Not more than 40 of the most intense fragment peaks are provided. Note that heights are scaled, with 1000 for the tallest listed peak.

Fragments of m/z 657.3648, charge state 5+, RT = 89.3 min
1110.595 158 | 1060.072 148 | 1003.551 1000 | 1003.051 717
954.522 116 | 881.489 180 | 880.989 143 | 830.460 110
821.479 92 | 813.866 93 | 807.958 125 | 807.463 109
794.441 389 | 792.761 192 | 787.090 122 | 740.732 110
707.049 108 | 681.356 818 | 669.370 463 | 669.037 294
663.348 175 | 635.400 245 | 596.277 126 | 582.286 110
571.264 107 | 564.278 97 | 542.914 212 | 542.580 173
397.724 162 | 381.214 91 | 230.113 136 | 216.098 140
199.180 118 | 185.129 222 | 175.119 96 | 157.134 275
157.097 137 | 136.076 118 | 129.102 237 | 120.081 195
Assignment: TQAPPSVILGVTNPFFAKTLQ(deam)HWPHIIRI, probability 90%
Modified residues: deamidation on Q21
Elemental formula: C156H240N40O38
Calculated monoisotopic mass: 3281.8077 Da
Precursor error: -6.1 ppm
Matched intensity: 71%
Bond coverage: 11 of 28
Measured neutral mass: 3281.788 Da
Residues whose order the peaks leave open: T1-Q2, A3-S6, G10-V11, A17-I29
Fragment matches:
ion	m/z
y16 2+ iso1	1003.551
b7	681.356
y16 2+	1003.051
y16 3+ iso1	669.370
b8	794.441
y16 3+	669.037
int(GV-CO)	129.102
imm. F	120.081
y20 3+	792.761
y14 2+ iso1	881.489
b7-H2O	663.348
y18 2+	1110.595
y17 2+	1060.072
y14 2+	880.989
int(GV)	157.097
b2	230.113
y15 2+	954.522
y18 3+	740.732
b6	582.286
y21 3+	830.460
y13 2+	807.463
y17 3+	707.049
b6-H2O	564.278

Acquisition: Sample source (organism): Homo sapiens. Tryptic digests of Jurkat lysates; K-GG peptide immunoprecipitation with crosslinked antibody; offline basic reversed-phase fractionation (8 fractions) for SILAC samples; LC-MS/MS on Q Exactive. Sample conditions: extract: K-GG peptide immunoprecipitation; dose: 15 mg protein input. Fragmentation technique: HCD.